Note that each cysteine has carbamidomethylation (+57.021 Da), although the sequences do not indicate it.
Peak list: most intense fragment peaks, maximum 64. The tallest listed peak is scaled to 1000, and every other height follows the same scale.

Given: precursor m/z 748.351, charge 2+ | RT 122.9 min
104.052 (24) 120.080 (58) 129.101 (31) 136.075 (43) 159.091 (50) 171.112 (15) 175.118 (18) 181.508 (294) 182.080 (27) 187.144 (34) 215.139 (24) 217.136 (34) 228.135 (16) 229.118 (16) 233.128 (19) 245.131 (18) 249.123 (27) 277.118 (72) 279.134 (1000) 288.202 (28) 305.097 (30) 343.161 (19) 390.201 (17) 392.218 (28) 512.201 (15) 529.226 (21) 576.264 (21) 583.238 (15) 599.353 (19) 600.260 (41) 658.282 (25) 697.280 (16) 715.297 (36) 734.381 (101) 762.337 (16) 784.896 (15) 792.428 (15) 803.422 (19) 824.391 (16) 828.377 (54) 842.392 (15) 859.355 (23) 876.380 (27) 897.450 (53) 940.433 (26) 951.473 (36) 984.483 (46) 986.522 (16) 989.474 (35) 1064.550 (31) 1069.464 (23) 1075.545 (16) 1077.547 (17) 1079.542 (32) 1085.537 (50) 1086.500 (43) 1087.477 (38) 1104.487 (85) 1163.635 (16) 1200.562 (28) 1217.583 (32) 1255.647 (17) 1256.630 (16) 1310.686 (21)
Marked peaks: 182.080: y1, 279.134: y2, 392.218: y3, 734.381: y6, 277.118: b2, 390.201: b3, 576.264: b5, 762.337: b7, 876.380: b8, 989.474: b9, 1104.487: b10, 1217.583: b11, 859.355: b8-NH3, 1087.477: b10-NH3, 1200.562: b11-NH3, 249.123: a2, 171.112: int(IG), 228.135: int(NL), 229.118: int(LD), 343.161: int(NLD), 120.080: Imm-F, 136.075: Imm-Y
Leading candidate: FEIGEGENLDLPY (prob. 0.99)
Mods: none
Chemical formula: C68H98N14O24
Intensity explained: 56%
Protein match: Peptidyl-prolyl cis-trans isomerase FKBP4 (FKBP4, Q02790)
Species: Homo sapiens
Observed mass: 1494.687 Da
Termini: one end was not made by the enzyme

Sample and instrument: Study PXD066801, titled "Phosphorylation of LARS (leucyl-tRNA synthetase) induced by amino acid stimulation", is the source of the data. The sample is from Homo sapiens. Recorded for this sample: strain: HEK293T; material: cells; genotype: overexpression of FLAG-tagged LARS; extract: anti-FLAG affinity purification, in-gel digest of LARS band. Enzyme used for proteolysis: trypsin. The mass spectrometer was Orbitrap Eclipse.